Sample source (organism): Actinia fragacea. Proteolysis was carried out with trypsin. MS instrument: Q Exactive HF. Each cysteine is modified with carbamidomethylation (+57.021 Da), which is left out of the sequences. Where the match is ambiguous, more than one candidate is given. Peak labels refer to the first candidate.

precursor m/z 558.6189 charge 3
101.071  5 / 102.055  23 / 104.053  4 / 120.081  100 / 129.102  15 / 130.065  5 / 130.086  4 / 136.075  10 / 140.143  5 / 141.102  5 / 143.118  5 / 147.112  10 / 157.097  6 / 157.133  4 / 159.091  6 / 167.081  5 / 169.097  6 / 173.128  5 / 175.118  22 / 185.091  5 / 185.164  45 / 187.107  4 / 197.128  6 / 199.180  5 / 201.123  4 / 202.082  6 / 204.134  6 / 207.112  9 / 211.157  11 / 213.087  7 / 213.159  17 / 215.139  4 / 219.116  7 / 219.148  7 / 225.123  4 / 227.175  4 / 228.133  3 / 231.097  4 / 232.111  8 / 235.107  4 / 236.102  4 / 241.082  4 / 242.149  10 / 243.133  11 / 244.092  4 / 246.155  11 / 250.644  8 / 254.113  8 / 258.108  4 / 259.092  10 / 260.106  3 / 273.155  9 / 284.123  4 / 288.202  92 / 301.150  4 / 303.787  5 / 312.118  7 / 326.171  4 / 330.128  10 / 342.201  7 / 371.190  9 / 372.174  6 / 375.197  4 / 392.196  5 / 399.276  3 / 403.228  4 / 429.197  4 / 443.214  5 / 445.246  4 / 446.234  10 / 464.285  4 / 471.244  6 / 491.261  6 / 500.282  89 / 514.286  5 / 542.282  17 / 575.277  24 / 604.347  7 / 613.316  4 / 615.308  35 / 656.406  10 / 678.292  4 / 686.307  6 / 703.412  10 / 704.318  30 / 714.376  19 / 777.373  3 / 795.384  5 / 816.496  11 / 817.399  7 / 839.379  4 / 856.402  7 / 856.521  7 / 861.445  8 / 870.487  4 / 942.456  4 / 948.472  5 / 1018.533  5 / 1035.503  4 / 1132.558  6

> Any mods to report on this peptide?
Nope.

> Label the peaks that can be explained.
175.118 y(1) +R, 288.202 y(2) +L, 403.228 y(3) +D, 500.282 y(4) +P, 250.644 y(4)²⁺, 615.308 y(5) +D, 714.376 y(6) +V, 861.445 y(7) +F, 948.472 y(8) +S, 1035.503 y(9) +S, 1132.558 y(10) +P, 213.159 b(2) +VI, 342.201 b(3) +E, 471.244 b(4) +E, 542.282 b(5) +A, 795.384 b(8)-H2O, 942.456 b(9)-H2O, 185.164 a(2), 514.286 a(5), 141.102 AP-CO internal, 157.097 PS-CO internal, 167.081 PS-H2O internal, 169.097 AP internal, 185.091 PS internal, 207.112 SF-CO internal, 213.087 DP internal, 215.139 IE-CO internal, 225.123 IE-H2O internal, 231.097 EE-CO internal, 235.107 SF internal, 241.082 EE-H2O internal, 243.133 IE internal, 259.092 EE internal, 312.118 EEA-H2O internal, 326.171 PDL internal, 330.128 EEA internal, 372.174 IEE internal, 443.214 IEEA internal, 102.055 immonium E, 120.081 immonium F

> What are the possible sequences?
VIEEAPSSFVDPDLR, very high, 99%

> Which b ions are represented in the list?
b2, b3, b4 and b5.